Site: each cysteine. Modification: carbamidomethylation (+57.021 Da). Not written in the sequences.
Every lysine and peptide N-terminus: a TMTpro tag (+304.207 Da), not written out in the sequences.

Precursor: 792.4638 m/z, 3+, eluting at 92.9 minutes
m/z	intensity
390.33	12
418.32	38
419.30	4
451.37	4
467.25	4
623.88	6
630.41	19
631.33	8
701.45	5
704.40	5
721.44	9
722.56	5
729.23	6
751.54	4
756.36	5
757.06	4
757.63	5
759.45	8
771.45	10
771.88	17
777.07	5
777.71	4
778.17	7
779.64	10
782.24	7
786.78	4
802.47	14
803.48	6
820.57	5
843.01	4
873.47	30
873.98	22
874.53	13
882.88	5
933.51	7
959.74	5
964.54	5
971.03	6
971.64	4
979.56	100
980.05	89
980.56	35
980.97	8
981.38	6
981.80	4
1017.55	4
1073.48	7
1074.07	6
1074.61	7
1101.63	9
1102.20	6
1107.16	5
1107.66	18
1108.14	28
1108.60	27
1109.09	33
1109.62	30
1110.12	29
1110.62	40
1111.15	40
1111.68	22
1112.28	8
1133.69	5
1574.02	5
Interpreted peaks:
* 390.33 = a1
* 418.32 = b1
* 419.30 = b1 iso1
* 623.88 = y8^2
* 630.41 = b3
* 631.33 = b3 iso1
* 701.45 = b4
* 704.40 = y3-17
* 721.44 = y3
* 722.56 = y3 iso1
* 802.47 = b5
* 820.57 = y4
* 873.47 = y13^2
* 933.51 = y5
* 979.56 = y15^2
* 1101.63 = b15^2 or a8
* 1133.69 = y7
* 1574.02 = y11
Proposed sequence: LPDATPTELAELVNKR
Match probability: 99%
Not ruled out: none
Mods: only the fixed ones | Calculated mass: 2374.3717 Da | Mass error: -0.9 ppm | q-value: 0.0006 | Protein match: Vitamin D-binding protein (GC, F6WR51) | Organism: Macaca mulatta | Neutral mass: 2374.370 Da

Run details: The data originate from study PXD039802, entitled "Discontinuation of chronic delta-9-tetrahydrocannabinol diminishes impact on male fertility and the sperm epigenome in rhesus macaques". Sampled organism(s): Macaca mulatta. Recorded for this sample: run type: fraction series; material: seminal fluid; mixed conditions: pre-THC, moderate THC, heavy THC and post-discontinuation samples plus pooled reference. The protease here was trypsin. The measurements were made on Orbitrap Fusion. The fragment scans are low resolution (about ±0.5 m/z).